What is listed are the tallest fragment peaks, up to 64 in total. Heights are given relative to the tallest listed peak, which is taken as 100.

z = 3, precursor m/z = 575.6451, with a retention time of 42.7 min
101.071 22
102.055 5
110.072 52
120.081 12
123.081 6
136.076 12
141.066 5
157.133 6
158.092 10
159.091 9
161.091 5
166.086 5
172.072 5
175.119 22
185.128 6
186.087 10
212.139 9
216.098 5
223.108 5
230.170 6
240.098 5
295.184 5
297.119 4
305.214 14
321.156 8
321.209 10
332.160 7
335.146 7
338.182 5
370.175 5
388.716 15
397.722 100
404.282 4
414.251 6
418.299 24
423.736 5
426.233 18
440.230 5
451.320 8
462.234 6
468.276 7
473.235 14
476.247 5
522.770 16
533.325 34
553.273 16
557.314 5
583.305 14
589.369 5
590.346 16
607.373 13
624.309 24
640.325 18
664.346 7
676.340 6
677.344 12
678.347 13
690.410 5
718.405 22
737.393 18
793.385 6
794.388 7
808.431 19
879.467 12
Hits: {"(tmtpro)-LN(deam)GQQAALASQYR": "99%"}
Molecular formula: C68[13C]7H122N20[15N]2O24 | Calculated mass: 1723.9178 Da | Intensity explained: 36% | Bonds covered: 11 of 12 | Protein: Protein PRRC2C (PRRC2C, Q9Y520) | Organism: Homo sapiens | Residues the ladder does not order: S10-Q11
Peak identities: 175.12 y1 | 338.18 y2 | 553.27 y4 | 624.31 y5 | 737.39 y6 | 808.43 y7 | 879.47 y8 | 418.30 b1 | 533.33 b2 | 590.35 b3 | 718.41 b4 | 158.09 y1-NH3 | 321.16 y2-NH3 | 690.41 a4 | 101.07 immonium Q | 136.08 immonium Y | 305.21 intact tag

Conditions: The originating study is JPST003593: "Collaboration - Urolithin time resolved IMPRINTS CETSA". Material from Homo sapiens was analysed. Conditions of this sample: strain: HEK293; material: cells; fraction: 8. Digestion enzyme: trypsin. The measurements used Q Exactive as the mass spectrometer and HCD for fragmentation.